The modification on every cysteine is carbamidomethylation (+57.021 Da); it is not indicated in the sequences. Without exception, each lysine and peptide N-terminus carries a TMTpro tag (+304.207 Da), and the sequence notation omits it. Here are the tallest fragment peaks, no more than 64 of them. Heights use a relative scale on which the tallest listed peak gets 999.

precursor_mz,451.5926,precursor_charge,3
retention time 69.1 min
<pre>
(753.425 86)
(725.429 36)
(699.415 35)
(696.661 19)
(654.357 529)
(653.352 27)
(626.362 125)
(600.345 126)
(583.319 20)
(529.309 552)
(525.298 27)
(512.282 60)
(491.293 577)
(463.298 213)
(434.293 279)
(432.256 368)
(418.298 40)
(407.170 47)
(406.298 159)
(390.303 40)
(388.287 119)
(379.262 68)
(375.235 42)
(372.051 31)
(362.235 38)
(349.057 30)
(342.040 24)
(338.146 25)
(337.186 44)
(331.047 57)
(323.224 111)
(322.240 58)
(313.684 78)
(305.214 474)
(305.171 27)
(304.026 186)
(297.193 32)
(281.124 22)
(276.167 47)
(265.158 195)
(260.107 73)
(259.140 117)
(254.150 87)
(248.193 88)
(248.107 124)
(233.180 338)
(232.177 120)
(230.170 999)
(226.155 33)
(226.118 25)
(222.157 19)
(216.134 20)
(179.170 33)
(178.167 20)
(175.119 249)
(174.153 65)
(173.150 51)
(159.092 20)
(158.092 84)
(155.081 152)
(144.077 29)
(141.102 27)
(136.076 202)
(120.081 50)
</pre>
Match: WYVAPGVTR
Confidence: high
Modifications: only the fixed ones
Calculated mass: 1351.7573 Da
Bond coverage: 8 of 8
Order taken from the database: none
Fragment ions: y1 at 175.119; y2 at 276.167; y3 at 375.235; y4 at 432.256; y5 at 529.309; y5^2 at 265.158; y6 at 600.345; y7 at 699.415; b1 at 491.293; b2 at 654.357; b3 at 753.425; y1-NH3 at 158.092; y2-NH3 at 259.140; y5-NH3 at 512.282; y6-NH3 at 583.319; a1 at 463.298; a2 at 626.362; a3 at 725.429; internal PG at 155.081; internal APG at 226.118; internal PGV at 254.150; imm Y at 136.076; imm W at 159.092; cleaved tag at 305.214

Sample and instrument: Sample source (organism): Rattus norvegicus. Enzyme used for proteolysis: trypsin. The spectra come from Q Exactive HF, and fragmentation was by HCD.